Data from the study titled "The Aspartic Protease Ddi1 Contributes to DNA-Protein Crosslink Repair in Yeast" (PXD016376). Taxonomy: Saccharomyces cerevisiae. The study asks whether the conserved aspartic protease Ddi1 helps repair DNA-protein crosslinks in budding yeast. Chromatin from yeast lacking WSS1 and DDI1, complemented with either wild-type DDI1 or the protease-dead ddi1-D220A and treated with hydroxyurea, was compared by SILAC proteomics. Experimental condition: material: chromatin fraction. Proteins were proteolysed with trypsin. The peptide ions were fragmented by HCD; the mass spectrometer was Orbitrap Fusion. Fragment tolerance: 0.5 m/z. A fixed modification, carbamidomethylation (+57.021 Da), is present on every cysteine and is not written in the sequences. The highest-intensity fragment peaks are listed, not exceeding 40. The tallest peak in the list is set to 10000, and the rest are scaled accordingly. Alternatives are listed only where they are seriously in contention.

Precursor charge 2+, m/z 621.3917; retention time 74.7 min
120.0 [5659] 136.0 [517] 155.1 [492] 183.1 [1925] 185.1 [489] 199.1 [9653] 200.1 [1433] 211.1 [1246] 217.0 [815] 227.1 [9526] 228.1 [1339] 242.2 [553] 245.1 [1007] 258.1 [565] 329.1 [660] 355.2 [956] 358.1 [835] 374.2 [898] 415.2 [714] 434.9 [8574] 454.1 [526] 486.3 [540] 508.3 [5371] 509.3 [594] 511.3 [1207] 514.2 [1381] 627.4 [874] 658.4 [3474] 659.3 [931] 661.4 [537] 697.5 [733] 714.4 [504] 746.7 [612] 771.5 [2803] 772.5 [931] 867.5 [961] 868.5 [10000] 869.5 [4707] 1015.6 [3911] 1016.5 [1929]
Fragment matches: {"y8": 868.5, "a2": 199.1, "b2": 227.1, "y8^2": 434.9, "immonium F": 120.0, "y9^2": 508.3, "y8 iso1": 869.5, "y9": 1015.6, "y6": 658.4, "y7": 771.5, "y9 iso1": 1016.5, "y5": 511.3, "y3": 355.2, "y6 iso1": 659.3, "y7 iso1": 772.5, "b3": 374.2, "y2": 242.2, "b6-NH3": 714.4, "y1": 155.1}
Best candidate: LLFPIFGVLSK(+8)
Certainty: high, 99%
Explained intensity: 80%
From protein: ADP-ribosylation factor guanine nucleotide-exchange factor SEC7 (SEC7, P11075)
Position in protein: 1585-1595
Measured neutral mass: 1240.769 Da